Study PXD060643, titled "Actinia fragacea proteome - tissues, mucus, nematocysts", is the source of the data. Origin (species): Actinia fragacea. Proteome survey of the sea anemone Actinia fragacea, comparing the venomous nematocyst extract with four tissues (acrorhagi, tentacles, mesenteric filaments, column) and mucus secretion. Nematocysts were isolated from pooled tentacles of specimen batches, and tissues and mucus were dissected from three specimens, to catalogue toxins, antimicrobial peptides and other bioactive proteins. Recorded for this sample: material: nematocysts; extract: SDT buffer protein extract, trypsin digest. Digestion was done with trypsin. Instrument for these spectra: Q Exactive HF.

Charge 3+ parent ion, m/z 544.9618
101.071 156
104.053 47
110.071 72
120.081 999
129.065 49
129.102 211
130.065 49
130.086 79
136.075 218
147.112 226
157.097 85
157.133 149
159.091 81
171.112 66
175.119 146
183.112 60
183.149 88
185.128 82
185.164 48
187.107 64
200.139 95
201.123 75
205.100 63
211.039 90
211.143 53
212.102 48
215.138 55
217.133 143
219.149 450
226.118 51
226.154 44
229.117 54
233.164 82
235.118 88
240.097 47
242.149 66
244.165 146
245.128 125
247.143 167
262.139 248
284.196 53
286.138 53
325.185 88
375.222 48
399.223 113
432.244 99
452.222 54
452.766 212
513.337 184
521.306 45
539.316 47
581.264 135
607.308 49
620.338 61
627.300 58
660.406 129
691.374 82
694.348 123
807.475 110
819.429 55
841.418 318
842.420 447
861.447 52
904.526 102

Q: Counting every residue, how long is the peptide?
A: The peptide is 14 residues long.

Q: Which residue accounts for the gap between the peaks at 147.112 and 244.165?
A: They sit 97.053 apart, and that matches proline (P) (residue mass 97.053).

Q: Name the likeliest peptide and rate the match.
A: NPILTFQQAVNYPK 99%

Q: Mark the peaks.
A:
- imm Q, 101.071
- imm F, 120.081
- y_1-H2O, 129.102
- y_1-NH3, 130.086
- imm Y, 136.075
- y_1, 147.112
- b_2, 212.102
- y_2-H2O, 226.154
- y_2, 244.165
- b_3, 325.185
- b_5-H2O, 521.306
- b_5, 539.316
- y_5, 620.338
- y_6, 691.374
- y_7, 819.429

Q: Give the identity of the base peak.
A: That peak, m/z 120.081, is imm F: the immonium ion of phenylalanine.